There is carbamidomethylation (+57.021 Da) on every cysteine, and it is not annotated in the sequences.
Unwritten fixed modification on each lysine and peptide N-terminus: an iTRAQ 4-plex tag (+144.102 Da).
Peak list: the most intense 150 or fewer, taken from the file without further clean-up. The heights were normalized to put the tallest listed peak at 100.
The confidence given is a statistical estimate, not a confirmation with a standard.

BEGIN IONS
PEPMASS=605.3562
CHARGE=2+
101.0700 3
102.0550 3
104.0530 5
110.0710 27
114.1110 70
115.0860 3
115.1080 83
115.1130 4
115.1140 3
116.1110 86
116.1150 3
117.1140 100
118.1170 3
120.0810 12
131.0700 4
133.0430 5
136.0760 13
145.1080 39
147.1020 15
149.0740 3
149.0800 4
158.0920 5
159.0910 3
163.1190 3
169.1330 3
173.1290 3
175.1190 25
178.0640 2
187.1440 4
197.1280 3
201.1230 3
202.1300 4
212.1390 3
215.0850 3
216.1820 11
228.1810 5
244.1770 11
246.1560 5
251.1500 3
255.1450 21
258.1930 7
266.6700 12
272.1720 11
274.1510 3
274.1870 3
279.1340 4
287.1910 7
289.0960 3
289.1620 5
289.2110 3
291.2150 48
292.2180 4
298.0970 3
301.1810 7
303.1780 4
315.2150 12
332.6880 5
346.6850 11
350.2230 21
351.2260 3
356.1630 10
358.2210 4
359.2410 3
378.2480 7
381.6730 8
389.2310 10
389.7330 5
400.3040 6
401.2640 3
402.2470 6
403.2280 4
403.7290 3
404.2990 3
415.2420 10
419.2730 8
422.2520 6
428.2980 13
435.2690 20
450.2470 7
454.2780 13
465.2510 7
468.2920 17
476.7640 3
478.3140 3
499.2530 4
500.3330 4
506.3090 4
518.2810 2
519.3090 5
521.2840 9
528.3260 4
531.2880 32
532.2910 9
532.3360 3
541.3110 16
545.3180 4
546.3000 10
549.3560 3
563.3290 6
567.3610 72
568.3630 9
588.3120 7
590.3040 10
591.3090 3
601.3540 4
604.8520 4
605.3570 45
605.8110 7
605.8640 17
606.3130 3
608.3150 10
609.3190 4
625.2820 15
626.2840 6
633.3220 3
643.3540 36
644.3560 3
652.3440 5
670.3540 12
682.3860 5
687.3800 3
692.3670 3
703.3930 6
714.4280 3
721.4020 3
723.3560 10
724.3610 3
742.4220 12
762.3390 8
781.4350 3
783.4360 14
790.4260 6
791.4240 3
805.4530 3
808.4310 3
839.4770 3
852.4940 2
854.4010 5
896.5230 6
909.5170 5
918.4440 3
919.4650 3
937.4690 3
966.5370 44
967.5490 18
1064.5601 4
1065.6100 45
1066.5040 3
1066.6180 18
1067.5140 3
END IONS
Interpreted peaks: [(175.1190, "y1"), (272.1720, "y2"), (468.2920, "y4"), (567.3610, "y5"), (682.3860, "y6"), (852.4940, "y8"), (909.5170, "y9"), (966.5370, "y10"), (244.1770, "b1"), (358.2210, "b3"), (415.2420, "b4"), (528.3260, "b5"), (643.3540, "b6"), (742.4220, "b7"), (839.4770, "b8"), (158.0920, "y1-NH3"), (255.1450, "y2-NH3"), (389.2310, "y7-H2O^2"), (216.1820, "a1"), (500.3330, "a5"), (714.4280, "a7"), (605.3570, "precursor^2"), (145.1080, "intact tag"), (114.1110, "reporter"), (115.1080, "reporter"), (115.1130, "reporter"), (115.1140, "reporter"), (116.1110, "reporter"), (116.1150, "reporter"), (117.1140, "reporter"), (118.1170, "reporter 13C"), (389.7330, "y7-H2O^2 13C"), (568.3630, "y5 13C"), (605.8640, "precursor^2 13C"), (644.3560, "b6 13C"), (967.5490, "y10 13C")]
Potential peptides:
* VGGGIDVPVPR, probability 99%
Modifications: only the fixed ones
Error: -1.7 ppm
Source protein: Far upstream element-binding protein 2 (Khsrp, Q3U0V1)
Residues: 322-332
Measured neutral mass: 1208.698 Da
Order taken from the database: none

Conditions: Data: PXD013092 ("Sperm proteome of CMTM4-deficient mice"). The sample comes from Mus musculus. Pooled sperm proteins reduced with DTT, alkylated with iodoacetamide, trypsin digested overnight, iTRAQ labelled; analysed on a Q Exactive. The sample: material: sperm; itraq mix: Cmtm4 knockout and wild type. Digestion enzyme: trypsin. Which instrument? Q Exactive.